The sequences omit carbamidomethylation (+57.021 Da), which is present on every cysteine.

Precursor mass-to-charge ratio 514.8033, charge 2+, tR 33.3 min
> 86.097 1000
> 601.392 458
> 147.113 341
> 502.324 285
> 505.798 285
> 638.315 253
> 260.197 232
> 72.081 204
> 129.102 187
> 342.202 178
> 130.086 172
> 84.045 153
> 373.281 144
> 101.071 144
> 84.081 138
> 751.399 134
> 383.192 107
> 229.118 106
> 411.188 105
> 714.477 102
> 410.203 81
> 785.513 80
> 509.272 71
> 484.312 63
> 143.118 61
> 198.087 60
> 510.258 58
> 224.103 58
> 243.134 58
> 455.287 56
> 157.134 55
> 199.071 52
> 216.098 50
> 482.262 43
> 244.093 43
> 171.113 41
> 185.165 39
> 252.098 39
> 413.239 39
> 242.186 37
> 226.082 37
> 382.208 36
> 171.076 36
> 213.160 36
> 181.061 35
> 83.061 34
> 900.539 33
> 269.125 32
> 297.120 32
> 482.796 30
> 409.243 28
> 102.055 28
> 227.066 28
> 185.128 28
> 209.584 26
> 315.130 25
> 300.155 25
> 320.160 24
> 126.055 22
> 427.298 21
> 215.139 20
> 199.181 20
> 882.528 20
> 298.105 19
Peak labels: 72.081 -> imm(V); 84.045 -> imm(E-H2O); 84.081 -> imm(K-NH3); 86.097 -> imm(L/I); 101.071 -> a1; 102.055 -> imm(E); 129.102 -> y1-H2O; 130.086 -> y1-NH3; 147.113 -> y1; 157.134 -> internal-AL-CO; 185.128 -> internal-AL; 185.165 -> internal-LV-CO; 213.160 -> internal-LV; 215.139 -> internal-EL-CO; 216.098 -> a2; 226.082 -> b2-H2O; 227.066 -> b2-NH3; 229.118 -> internal-VE; 242.186 -> y2-H2O; 243.134 -> internal-EL; 244.093 -> b2; 260.197 -> y2; 297.120 -> b3-H2O; 298.105 -> b3-NH3; 300.155 -> internal-S[Formyl]AL; 315.130 -> b3; 342.202 -> internal-LVE; 373.281 -> y3; 410.203 -> b4-H2O; 411.188 -> b4-NH3; 413.239 -> internal-ALVE; 455.287 -> internal-LVEL; 484.312 -> y4-H2O; 502.324 -> y4; 505.798 -> parent-H2O++; 509.272 -> b5-H2O; 510.258 -> b5-NH3; 601.392 -> y5; 638.315 -> b6-H2O; 714.477 -> y6; 751.399 -> b7-H2O; 785.513 -> y7; 882.528 -> y8-H2O; 900.539 -> y8
Interpretation: QS[Formyl]ALVELLK
Match probability: 90%
Chemical formula: C46H81N11O15 | Theoretical neutral mass: 1027.5914 Da | Precursor neutral mass: 1027.592 Da

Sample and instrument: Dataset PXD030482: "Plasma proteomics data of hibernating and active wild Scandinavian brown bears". The sample was sourced from Ursus arctos arctos. Conditions of this sample: material: blood plasma (EDTA); extract: 50K MWCO filter permeate. Protease for the digest: trypsin. Mass spectrometer Q Exactive HF, fragmentation HCD.